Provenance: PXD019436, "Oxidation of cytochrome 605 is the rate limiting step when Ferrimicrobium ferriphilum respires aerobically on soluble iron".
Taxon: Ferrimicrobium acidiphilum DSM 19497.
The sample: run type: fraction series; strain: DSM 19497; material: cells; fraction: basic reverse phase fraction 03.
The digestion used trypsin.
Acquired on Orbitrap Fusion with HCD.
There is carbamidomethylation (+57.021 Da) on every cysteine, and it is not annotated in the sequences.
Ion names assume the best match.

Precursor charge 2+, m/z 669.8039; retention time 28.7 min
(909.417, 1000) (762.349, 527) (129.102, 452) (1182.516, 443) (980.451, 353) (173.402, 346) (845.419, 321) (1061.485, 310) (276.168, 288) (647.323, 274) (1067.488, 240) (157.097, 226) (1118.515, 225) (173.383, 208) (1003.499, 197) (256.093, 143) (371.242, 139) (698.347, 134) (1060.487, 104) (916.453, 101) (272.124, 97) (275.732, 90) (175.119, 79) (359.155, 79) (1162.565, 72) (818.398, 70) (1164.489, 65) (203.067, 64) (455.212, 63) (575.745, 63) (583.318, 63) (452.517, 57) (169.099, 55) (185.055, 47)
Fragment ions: y1 +R = 175.12, y3 +PV = 371.24, y5 +M[Oxidation]E = 647.32, y6 +D = 762.35, y7 +F = 909.42, y7++ = 455.21, y8 +A = 980.45, y9 +S = 1067.49, y10 +D = 1182.52, b2 +GV = 157.10, b3 +D = 272.12, b4 +S = 359.16, b11 = 1164.49, y5-CH4SO = 583.32, y6-CH4SO = 698.35, y7-CH4SO = 845.42, y8-CH4SO = 916.45, y10-CH4SO = 1118.52, a2 = 129.10, DS-H2O internal = 185.06, DS internal = 203.07
Possible identities:
1. GVDSAFDM[Oxidation]EPVR - 99%
Mods: oxidation on M8
Calculated monoisotopic mass: 1337.5922 Da
Explained intensity: 71%
Cleavages seen: 8 of 11
Neutral mass: 1337.593 Da
Stretches of unproven order: G1-V2, M8-E9, P10-V11